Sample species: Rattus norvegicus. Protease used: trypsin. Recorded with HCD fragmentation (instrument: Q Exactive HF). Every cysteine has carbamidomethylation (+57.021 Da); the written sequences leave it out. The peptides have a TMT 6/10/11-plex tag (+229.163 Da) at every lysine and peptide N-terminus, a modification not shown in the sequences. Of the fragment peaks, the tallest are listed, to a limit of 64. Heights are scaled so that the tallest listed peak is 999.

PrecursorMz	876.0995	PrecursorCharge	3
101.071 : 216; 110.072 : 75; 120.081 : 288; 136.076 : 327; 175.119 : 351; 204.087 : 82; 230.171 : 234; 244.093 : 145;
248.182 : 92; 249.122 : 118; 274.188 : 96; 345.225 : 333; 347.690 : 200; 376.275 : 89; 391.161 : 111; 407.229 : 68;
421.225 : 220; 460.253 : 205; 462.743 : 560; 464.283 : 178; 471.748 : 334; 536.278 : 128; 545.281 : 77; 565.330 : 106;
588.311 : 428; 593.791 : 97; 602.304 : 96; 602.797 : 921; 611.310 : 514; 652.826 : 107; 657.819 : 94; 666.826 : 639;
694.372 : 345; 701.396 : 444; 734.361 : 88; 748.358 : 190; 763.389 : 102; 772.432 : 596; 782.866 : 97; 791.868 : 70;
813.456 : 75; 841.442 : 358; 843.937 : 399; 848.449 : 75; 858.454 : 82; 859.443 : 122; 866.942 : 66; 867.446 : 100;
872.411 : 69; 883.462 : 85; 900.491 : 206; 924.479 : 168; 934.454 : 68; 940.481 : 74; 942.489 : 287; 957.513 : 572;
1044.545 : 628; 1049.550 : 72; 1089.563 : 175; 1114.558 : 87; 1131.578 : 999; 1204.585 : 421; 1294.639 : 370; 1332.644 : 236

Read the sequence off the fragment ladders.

At charge 3+, a precursor m/z of 876.0995 gives a neutral mass of 2625.277 Da.

y series, read from the C-terminus, beginning at water plus a proton (19.018):
y1 175.119: +156.101 = R
y2 274.188: +99.069 = V
y3 345.225: +71.037 = A
y4 460.253: +115.028 = D
y5 588.311: +128.058 = Q
y6 701.396: +113.085 = L/I
y7 772.432: +71.036 = A
y8 900.491: +128.059 = Q
y9 957.513: +57.022 = G
y10 1044.545: +87.032 = S
y11 1131.578: +87.033 = S
y12 1294.639: +163.061 = Y
Last y ion to whole peptide (MH+): 1331.64 = an unassigned stretch

Series: b; read from: N-terminus; start: a proton (1.007):
b2 464.283: +463.276 = tentatively A + Y, or F + S, or H + P, after taking off the terminal +229.16, order unknown
b3 565.330: +101.047 = T
b4 694.372: +129.042 = E
b5 841.442: +147.070 = F
b6 942.489: +101.047 = T
b7 1089.563: +147.074 = F
b8 1204.585: +115.022 = D
b9 1332.644: +128.059 = Q

Partial sequence: {463.276}TEFTFDQYSSGQALQDAVR. Leu and Ile weigh the same, so both are written L.

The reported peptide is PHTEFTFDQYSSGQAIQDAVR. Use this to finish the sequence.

463.276 = (+229.16)-PH (calculated 463.275)
The whole peptide comes to 2625.266 Da, against 2625.277 measured.

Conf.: 0.99
Fragment matches: 101.071 (imm Q), 110.072 (imm H), 120.081 (imm F), 136.076 (imm Y), 175.119 (y(1)), 230.171 (whole tag), 244.093 (int. DQ), 249.122 (int. FT), 274.188 (y(2)), 345.225 (y(3)), 347.690 (b(4)++), 391.161 (int. FDQ), 421.225 (b(5)++), 460.253 (y(4)), 462.743 (b(6)-H2O++), 464.283 (b(2)), 471.748 (b(6)++), 536.278 (b(7)-H2O++), 545.281 (b(7)++), 565.330 (b(3)), 588.311 (y(5)), 593.791 (b(8)-H2O++), 602.797 (b(8)++), 657.819 (b(9)-H2O++), 666.826 (b(9)++), 694.372 (b(4)), 701.396 (y(6)), 748.358 (b(10)++), 772.432 (y(7)), 782.866 (b(11)-H2O++), 791.868 (b(11)++), 841.442 (b(5)), 883.462 (y(8)-NH3), 900.491 (y(8)), 924.479 (b(6)-H2O), 940.481 (y(9)-NH3), 942.489 (b(6)), 957.513 (y(9)), 1044.545 (y(10)), 1089.563 (b(7)), 1114.558 (y(11)-NH3), 1131.578 (y(11)), 1204.585 (b(8)), 1294.639 (y(12)), 1332.644 (b(9))